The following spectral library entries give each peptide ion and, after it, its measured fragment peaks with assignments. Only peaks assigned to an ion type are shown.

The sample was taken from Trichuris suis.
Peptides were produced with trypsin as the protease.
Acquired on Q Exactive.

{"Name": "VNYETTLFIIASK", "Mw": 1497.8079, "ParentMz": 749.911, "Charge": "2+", "mz_array": [214.12,993.60,136.08,418.27,305.18,678.42,197.09,250.12,892.55,531.35,234.14,1285.70,293.11,377.18,791.51,129.10,278.11,463.25,147.11,265.12,186.12,120.08,261.16,362.21,374.25,130.09,407.16,1104.63,475.29,445.23,227.18], "intensity_array": [100,42,42,39,31,28,26,23,21,21,19,18,16,16,15,15,15,14,13,13,13,12,11,11,9,9,8,7,7,5,5], "annotation": ["b_2","y_9","immonium Y","y_4","y_3","y_6","b_2-NH3","internal NY-CO","y_8","y_5","y_2","y_11","internal YE","b_3","y_7","y_1-H2O","internal NY","internal TTLF","y_1","internal YE-CO","a_2","immonium F","internal LF","internal TLF","internal LFI","y_1-NH3","internal NYE","y_10-H2O","internal TLFI","internal ETTL","internal II"]}
Reliability: 99%

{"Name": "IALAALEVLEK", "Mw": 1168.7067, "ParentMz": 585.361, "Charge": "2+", "mz_array": [86.10,185.13,157.13,801.47,872.51,985.59,256.17,730.43,298.21,488.31,389.24,147.11,129.10,617.35,1056.63,84.08,327.20,130.09,342.20,314.17,385.21,258.15,413.24,243.13,276.16,213.16,185.17,369.25,229.12,84.04,201.12,341.26], "intensity_array": [100,52,34,20,20,12,11,10,9,9,9,9,8,7,7,7,6,5,5,5,4,4,4,4,4,3,3,3,2,2,2,2], "annotation": ["immonium L/I","b_2","a_2","y_7","y_8","y_9","internal ALA","y_6","b_3","y_4","y_3","y_1","y_1-H2O","y_5","y_10","immonium K-NH3","internal ALAA","y_1-NH3","internal LEV","internal ALE","internal AALE","y_2-H2O","internal ALEV","internal LE","y_2","internal VL","internal VL-CO","b_4","internal EV","immonium E-H2O","internal EV-CO","a_4"]}
Reliability: 99%

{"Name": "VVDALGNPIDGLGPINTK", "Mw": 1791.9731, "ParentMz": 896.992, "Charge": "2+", "mz_array": [1124.63,629.36,129.10,799.47,314.17,1295.70,914.50,572.34,286.14,385.21,147.11,399.23,362.20,300.15,171.15,183.15,1238.68,130.09,199.14,326.17,155.08,212.10,1107.61,248.16,652.33,187.07,345.17,211.14,382.21], "intensity_array": [100,66,57,54,45,38,34,32,31,30,26,23,22,19,18,17,15,15,14,13,11,11,11,9,9,9,9,8,8], "annotation": ["y_11","y_6","y_1-H2O","y_8","b_3","y_13","y_9","y_5","internal VDA","b_4","y_1","internal VDAL","y_3","internal DAL","a_2","internal PI-CO","y_12","y_1-NH3","b_2","internal PID","internal GP","internal NP","y_11-NH3","y_2","b_7-NH3","internal DA","y_3-NH3","internal PI","internal LGNP"]}
Reliability: 99%

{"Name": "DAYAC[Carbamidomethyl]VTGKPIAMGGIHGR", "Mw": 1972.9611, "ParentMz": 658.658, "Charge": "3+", "mz_array": [1008.54,136.08,798.41,596.33,350.13,727.37,186.12,159.08,287.17,187.07,777.41,183.15,232.11,812.93,1294.71,175.12,232.08,251.15,504.78,369.20,223.16,260.11,421.17,240.13,1193.66,647.86,361.15,232.14,911.49,539.31,258.14,308.17,697.39,201.12,395.14,211.14,710.33,282.18], "intensity_array": [100,85,31,29,22,20,16,14,12,12,11,11,11,10,10,10,9,9,8,8,8,8,7,7,7,6,6,6,6,6,6,6,6,6,5,5,4,4], "annotation": ["y_10","immonium Y","y_8","y_6","b_3","y_7","internal GK","a_2","internal TGK","b_2","y_15 2+","internal PI-CO","internal C[Carbamidomethyl]V-CO","y_16 2+","y_13","y_1","internal AC[Carbamidomethyl]","internal IH","y_10 2+","y_3","internal IH-CO","internal C[Carbamidomethyl]V","b_4","internal VTG-H2O","y_12","y_13 2+","internal C[Carbamidomethyl]VT","y_2","y_9","y_5","internal VTG","internal GIH","y_14 2+","internal VT","internal YAC[Carbamidomethyl]","internal PI","y_7-NH3","internal PIA"]}
Reliability: 90%

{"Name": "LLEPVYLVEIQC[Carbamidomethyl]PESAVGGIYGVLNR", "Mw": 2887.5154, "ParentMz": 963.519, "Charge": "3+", "mz_array": [948.53,1047.60,1431.76,721.40,891.51,558.34,1205.66,701.39,215.14,473.28,1118.63,227.18,199.18,715.41,572.35,227.10,927.56,402.25,360.19,1056.60,828.49,296.12,387.13,1591.80,326.17,1323.18,834.49,243.13,289.16,356.22,314.13,552.34,199.11,501.32,242.15,229.12,289.10,342.20], "intensity_array": [100,41,37,37,29,23,18,17,16,16,16,15,15,14,14,14,13,13,12,12,11,10,10,10,10,10,9,8,7,7,7,6,6,6,5,5,5,5], "annotation": ["y_9","y_10","y_14","y_6","y_8","y_5","y_12","internal PVYLVE","internal LE-CO","internal PVYL","y_11","b_2","a_2","b_6","internal PVYLV","internal EP","b_8","y_3","internal PVY","b_9","b_7","internal PES-H2O","internal C[Carbamidomethyl]PE","y_15","internal EPV","y_24-NH3 2+","y_7","internal LE","y_2","b_3","internal PES","b_5","internal EP-CO","y_4","internal IQ","internal VE","internal QC[Carbamidomethyl]","internal LVE"]}
Reliability: 90%